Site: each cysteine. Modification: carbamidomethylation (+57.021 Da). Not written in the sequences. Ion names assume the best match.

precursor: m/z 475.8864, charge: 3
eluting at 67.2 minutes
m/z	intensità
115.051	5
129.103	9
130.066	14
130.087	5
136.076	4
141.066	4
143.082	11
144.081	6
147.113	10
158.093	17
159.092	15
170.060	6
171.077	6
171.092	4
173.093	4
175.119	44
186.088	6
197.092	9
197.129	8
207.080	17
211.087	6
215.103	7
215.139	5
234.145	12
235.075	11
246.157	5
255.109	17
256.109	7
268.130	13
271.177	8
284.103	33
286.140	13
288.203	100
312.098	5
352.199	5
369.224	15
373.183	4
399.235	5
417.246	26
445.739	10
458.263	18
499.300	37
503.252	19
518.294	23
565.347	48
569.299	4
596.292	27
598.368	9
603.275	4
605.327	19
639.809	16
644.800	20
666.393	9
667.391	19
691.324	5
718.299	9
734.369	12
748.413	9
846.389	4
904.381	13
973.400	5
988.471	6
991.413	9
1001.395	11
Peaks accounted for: y_1 +R (175.119), y_2 +I (288.203), y_3 +E (417.246), y_4 +T (518.294), y_5 +S (605.327), y_6 +E (734.369), y_7++ +R (445.739), y_8++ +D (503.252), y_9++ +W (596.292), y_10++ +S (639.809), b_2 +M[Oxidation]S (235.075), y_1-NH3 (158.093), y_2-NH3 (271.177), y_3-H2O (399.235), y_8-NH3 (988.471), b_2-CH4SO (171.077), a_2 (207.080), int. RES (373.183), Imm-W (159.092)
Match: M[Oxidation]SWDRESTEIR
Match confidence: 0.99
Competing matches: -
PTMs: oxidation on M1
Elemental formula: C58H92N18O22S
Matched intensity: 45%
Order not shown by the fragments: none

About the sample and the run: The origin of the sample is Homo sapiens. Recorded for this sample: strain: HEK293T; material: cells; method: Q Exactive, data-dependent MS/MS. Digested with trypsin. The experiment used HCD for fragmentation.